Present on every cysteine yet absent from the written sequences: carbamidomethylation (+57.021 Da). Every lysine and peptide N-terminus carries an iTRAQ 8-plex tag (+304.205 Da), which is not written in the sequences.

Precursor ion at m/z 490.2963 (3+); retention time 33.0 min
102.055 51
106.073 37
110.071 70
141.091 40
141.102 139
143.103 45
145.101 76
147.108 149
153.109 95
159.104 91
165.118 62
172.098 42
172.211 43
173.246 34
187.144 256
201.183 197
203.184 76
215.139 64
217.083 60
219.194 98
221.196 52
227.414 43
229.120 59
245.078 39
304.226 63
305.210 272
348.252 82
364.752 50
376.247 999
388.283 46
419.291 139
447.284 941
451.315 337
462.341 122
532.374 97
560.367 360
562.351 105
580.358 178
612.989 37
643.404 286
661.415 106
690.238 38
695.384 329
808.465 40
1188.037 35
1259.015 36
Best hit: AALTIDEK
Confidence: 0.99
Monoisotopic mass: 1467.8758 Da | Error: -5.9 ppm | Share of listed intensity explained: 72% | Backbone bonds with an ion: 7 of 7 | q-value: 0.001 | Order not shown by the fragments: none
Marked peaks: y(1) +K at 451.315 | y(2) +E at 580.358 | y(3) +D at 695.384 | y(4) +I at 808.465 | b(1) +A at 376.247 | b(2) +A at 447.284 | b(3) +L at 560.367 | b(4) +T at 661.415 | y(2)-H2O at 562.351 | b(4)-H2O at 643.404 | a(1) at 348.252 | a(2) at 419.291 | a(3) at 532.374 | int(LT-CO) at 187.144 | int(LT) at 215.139 | int(DE-CO) at 217.083 | int(DE) at 245.078 | immonium E at 102.055 | tag ion at 305.210

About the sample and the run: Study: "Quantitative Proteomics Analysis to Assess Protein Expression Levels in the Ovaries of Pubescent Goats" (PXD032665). The analysed material came from Capra hircus. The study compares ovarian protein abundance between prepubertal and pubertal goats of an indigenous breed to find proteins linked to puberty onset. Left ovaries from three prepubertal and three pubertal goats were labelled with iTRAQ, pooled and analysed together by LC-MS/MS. Enzyme: trypsin. Instrument for these spectra: Q Exactive HF.